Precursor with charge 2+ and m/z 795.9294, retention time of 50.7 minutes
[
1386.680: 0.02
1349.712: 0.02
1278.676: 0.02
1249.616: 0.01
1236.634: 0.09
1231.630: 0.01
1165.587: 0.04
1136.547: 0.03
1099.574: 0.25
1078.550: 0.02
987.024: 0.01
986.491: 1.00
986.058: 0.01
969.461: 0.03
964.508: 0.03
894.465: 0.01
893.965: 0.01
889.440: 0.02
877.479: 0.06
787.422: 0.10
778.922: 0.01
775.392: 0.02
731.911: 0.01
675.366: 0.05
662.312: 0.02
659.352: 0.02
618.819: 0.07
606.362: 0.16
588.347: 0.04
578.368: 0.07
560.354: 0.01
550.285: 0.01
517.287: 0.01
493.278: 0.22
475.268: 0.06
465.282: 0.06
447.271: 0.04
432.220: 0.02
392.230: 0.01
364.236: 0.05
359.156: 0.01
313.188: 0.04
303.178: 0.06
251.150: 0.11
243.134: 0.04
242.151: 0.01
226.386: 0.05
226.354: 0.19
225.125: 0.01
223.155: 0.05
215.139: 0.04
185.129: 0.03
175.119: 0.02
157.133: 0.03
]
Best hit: ALQLSNSPGASSAFLK (probable)
Mods: none
Bond coverage: 6 of 15
Taxon: Homo sapiens
Measured neutral mass: 1589.844 Da
Assignments:
[
1386.680: 0.02 <unassigned>
1349.712: 0.02 <unassigned>
1278.676: 0.02 <y13>
1249.616: 0.01 <unassigned>
1236.634: 0.09 <unassigned>
1231.630: 0.01 <unassigned>
1165.587: 0.04 <y12>
1136.547: 0.03 <unassigned>
1099.574: 0.25 <unassigned>
1078.550: 0.02 <y11>
987.024: 0.01 <unassigned>
986.491: 1.00 <unassigned>
986.058: 0.01 <unassigned>
969.461: 0.03 <unassigned>
964.508: 0.03 <y10>
894.465: 0.01 <unassigned>
893.965: 0.01 <unassigned>
889.440: 0.02 <unassigned>
877.479: 0.06 <y9>
787.422: 0.10 <p-NH3^2>
778.922: 0.01 <unassigned>
775.392: 0.02 <unassigned>
731.911: 0.01 <unassigned>
675.366: 0.05 <unassigned>
662.312: 0.02 <unassigned>
659.352: 0.02 <unassigned>
618.819: 0.07 <unassigned>
606.362: 0.16 <unassigned>
588.347: 0.04 <unassigned>
578.368: 0.07 <unassigned>
560.354: 0.01 <unassigned>
550.285: 0.01 <unassigned>
517.287: 0.01 <unassigned>
493.278: 0.22 <unassigned>
475.268: 0.06 <unassigned>
465.282: 0.06 <unassigned>
447.271: 0.04 <unassigned>
432.220: 0.02 <unassigned>
392.230: 0.01 <unassigned>
364.236: 0.05 <unassigned>
359.156: 0.01 <unassigned>
313.188: 0.04 <b3>
303.178: 0.06 <unassigned>
251.150: 0.11 <unassigned>
243.134: 0.04 <unassigned>
242.151: 0.01 <unassigned>
226.386: 0.05 <unassigned>
226.354: 0.19 <unassigned>
225.125: 0.01 <unassigned>
223.155: 0.05 <unassigned>
215.139: 0.04 <unassigned>
185.129: 0.03 <b2>
175.119: 0.02 <unassigned>
157.133: 0.03 <a2>
]

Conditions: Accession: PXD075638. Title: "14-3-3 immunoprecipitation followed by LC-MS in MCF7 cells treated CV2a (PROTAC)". The specimen is from Homo sapiens. Sample conditions: strain: MCF7; material: cells; extract: pan-14-3-3 immunoprecipitation. Digest: trypsin. Fragmentation: HCD; instrument: Orbitrap Exploris 480.